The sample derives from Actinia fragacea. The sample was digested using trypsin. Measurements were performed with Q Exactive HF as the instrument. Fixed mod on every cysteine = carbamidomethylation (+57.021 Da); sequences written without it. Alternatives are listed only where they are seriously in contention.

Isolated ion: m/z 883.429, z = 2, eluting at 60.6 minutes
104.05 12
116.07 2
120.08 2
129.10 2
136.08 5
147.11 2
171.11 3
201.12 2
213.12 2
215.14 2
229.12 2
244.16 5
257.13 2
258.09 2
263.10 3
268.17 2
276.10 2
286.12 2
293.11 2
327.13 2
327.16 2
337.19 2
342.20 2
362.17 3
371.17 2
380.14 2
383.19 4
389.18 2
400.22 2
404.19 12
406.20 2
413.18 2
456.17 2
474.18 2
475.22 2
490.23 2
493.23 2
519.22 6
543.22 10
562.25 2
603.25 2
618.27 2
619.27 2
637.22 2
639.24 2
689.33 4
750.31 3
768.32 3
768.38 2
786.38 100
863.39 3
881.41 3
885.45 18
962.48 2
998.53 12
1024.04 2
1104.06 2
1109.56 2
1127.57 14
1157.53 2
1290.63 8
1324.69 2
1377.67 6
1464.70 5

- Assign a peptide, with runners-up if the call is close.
  LGM(ox)SSFELVPGIDCPK
Match confidence: 0.99

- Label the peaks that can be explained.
  M immonium = 104.05, F immonium = 120.08, y1-H2O = 129.10, y1 = 147.11, b2 = 171.11, ID-CO internal = 201.12, ID internal = 229.12, y2 = 244.16, CP internal = 258.09, PGI internal = 268.17, ELV internal = 342.20, PGID internal = 383.19, y3 = 404.19, y4 = 519.22, PGIDC internal = 543.22, y6 = 689.33, b7-H2O = 750.31, b7 = 768.32, y7 = 786.38, b8-H2O = 863.39, b8 = 881.41, y8 = 885.45, y9 = 998.53, y10-H2O = 1109.56, y10 = 1127.57

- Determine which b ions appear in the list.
  b2, b7 and b8.

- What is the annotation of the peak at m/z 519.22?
  Peak m/z 519.22 -> y4: the last 4 residues (DCPK), charge 1+.

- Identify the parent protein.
  Amine oxidase (LOC116308551, A0A6P8J5B0, Actinia tenebrosa), residues 428 to 443.